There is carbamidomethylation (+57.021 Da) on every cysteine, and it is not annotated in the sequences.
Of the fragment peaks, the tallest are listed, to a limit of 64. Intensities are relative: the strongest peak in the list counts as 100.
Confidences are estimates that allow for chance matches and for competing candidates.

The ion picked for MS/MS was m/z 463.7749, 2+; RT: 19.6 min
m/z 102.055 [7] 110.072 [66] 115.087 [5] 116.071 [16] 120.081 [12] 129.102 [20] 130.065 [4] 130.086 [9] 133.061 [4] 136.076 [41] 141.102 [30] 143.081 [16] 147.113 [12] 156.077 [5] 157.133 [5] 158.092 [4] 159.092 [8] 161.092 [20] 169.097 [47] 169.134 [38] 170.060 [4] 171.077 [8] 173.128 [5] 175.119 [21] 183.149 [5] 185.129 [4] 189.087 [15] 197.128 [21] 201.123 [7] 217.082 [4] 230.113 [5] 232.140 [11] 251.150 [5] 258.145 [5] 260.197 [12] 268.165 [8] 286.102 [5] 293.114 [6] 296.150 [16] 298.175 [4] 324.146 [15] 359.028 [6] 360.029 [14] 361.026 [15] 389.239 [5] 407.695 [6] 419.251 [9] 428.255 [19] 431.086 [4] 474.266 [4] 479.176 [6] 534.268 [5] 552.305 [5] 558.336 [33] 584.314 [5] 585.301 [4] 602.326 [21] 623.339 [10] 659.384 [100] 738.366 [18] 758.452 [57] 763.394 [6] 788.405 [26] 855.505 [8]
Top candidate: APVTGVQVR
Confidence: 0.98
Molecular formula: C40H71N13O12 | Matched intensity: 37% | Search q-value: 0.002 | Source protein: ER-bound oxygenase mpaB/mpaB'/Rubber oxygenase catalytic domain-containing protein (Rv0826, O53837) | Residues: 119-127 | Organism: Mycobacterium tuberculosis | Order not fixed by the main ion series: G5-V8
Fragment matches: 141.102: a2; 158.092: y1-NH3; 169.097: b2; 175.119: y1; 258.145: VTG internal; 268.165: b3; 298.175: PVT internal; 419.251: y8-H2O(2+); 428.255: y8(2+); 558.336: y5; 659.384: y6; 758.452: y7; 855.505: y8

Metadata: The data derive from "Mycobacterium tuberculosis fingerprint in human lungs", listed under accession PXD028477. The study's record names Homo sapiens and Mycobacterium tuberculosis H37Rv. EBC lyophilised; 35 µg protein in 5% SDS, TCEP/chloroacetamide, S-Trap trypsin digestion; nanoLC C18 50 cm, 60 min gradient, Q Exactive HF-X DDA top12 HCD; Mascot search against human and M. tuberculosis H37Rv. Conditions of this sample: material: exhaled breath condensate; extract: total protein, trypsin digest. Protease: trypsin. Instrument = Q Exactive HF-X.